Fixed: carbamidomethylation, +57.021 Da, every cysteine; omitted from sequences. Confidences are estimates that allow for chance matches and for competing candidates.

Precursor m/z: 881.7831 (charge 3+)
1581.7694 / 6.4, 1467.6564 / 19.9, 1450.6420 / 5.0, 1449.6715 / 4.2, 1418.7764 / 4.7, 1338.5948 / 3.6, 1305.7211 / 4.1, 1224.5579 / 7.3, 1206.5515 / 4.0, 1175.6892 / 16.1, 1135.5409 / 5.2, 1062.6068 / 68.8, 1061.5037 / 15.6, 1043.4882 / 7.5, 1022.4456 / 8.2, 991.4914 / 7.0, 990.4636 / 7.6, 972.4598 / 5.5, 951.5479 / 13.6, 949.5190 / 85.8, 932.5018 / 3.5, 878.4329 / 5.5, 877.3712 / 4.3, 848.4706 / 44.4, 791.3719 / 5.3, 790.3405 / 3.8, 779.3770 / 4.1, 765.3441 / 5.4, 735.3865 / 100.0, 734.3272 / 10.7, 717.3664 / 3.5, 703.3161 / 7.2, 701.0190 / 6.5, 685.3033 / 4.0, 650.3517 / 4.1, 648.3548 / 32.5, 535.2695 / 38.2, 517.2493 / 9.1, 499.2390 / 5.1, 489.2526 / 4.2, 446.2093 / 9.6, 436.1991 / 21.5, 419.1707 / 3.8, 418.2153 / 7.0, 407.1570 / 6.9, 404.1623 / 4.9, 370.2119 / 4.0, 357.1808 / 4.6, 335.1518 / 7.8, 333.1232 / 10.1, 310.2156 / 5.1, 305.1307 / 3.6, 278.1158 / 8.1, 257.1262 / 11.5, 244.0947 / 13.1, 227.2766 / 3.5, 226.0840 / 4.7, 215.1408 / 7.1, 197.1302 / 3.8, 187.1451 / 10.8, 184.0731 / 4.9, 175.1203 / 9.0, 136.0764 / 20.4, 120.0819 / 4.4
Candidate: GSGMIAGESSLAYNEIITISLVTCR via the M+1 peak (good, 90%)
Modifications: only the fixed ones
Intensity explained: 84%
Measured neutral mass: 2642.327 Da (M+1 peak)
Residues the ladder does not order: G1-M4, G7-E8
Fragment assignments: imm(Y) 136.0764, y1 175.1203, b3-H2O 184.0731, int(IT-CO) 187.1451, int(IT-H2O) 197.1302, int(IT) 215.1408, int(NE-H2O) 226.0840, int(NE) 244.0947, int(YN) 278.1158, a4 305.1307, b4 333.1232, y2 335.1518, int(NEI) 357.1808, int(YNE) 407.1570, a5 418.2153, y3-NH3 419.1707, y3 436.1991, b5 446.2093, a6 489.2526, b6-H2O 499.2390, b6 517.2493, y4 535.2695, y5 648.3548, b8-H2O 685.3033, b8 703.3161, y6 735.3865, b9 790.3405, y7 848.4706, b10 877.3712, y8-NH3 932.5018, y8 949.5190, b11-H2O 972.4598, b11 990.4636, b12-H2O 1043.4882, b12 1061.5037, y9 1062.6068, y10 1175.6892, b13-H2O 1206.5515, b13 1224.5579, b14 1338.5948, y12 1418.7764, b15-NH3 1450.6420, b15 1467.6564

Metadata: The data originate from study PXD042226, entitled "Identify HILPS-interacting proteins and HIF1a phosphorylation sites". Source organism: Homo sapiens. Conditions of this sample: material: RNA pull-down eluate; treatment: bait: biotinylated antisense HILPS RNA (control). Enzymatic digestion was performed using trypsin. Tandem mass spectra were obtained on Q Exactive by means of HCD fragmentation.